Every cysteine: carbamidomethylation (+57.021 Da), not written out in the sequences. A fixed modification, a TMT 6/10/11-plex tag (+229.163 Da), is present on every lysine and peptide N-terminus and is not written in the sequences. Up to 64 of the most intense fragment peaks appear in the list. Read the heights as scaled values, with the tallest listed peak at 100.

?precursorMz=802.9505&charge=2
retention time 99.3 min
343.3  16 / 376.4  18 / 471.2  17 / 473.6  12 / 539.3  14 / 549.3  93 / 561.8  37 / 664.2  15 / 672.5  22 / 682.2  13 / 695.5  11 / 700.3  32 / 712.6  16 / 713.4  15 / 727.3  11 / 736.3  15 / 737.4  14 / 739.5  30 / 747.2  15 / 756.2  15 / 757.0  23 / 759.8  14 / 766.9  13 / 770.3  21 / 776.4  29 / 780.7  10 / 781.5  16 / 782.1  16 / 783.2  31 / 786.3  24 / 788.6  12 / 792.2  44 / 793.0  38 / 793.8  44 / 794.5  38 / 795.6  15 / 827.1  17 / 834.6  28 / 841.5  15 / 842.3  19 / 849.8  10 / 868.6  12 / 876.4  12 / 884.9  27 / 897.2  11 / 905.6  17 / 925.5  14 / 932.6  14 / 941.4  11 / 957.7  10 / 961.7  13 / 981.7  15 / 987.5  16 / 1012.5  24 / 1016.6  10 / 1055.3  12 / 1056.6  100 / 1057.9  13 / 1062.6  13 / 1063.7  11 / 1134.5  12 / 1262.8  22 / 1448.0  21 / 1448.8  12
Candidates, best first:
* LQTQLQDFQVR - 99%
Precursor error: -1.3 ppm
Taxon: Paratrimastix pyriformis
Measured neutral mass: 1603.886 Da
Order not fixed by the main ion series: T3-Q4, F8-R11
Peaks accounted for: y4 = 549.3, y5 = 664.2, y6 = 792.2, y7 = 905.6, y9 = 1134.5, y10 = 1262.8, b1 = 343.3, b2 = 471.2, b4 = 700.3, b6 = 941.4, b7 = 1056.6, a4 = 672.5, parent-H2O++ = 793.8

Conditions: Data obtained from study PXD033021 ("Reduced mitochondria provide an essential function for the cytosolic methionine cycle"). Taxon: Paratrimastix pyriformis. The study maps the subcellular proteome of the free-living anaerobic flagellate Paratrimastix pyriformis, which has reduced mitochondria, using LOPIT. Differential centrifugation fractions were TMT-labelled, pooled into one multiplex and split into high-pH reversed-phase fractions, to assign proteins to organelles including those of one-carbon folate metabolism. Sample details: material: cells; tmt channels: differential centrifugation subcellular fractions (LOPIT). Proteins were subjected to digestion with trypsin. Measured on Orbitrap Fusion (CID). Fragment tolerance: 0.5 m/z.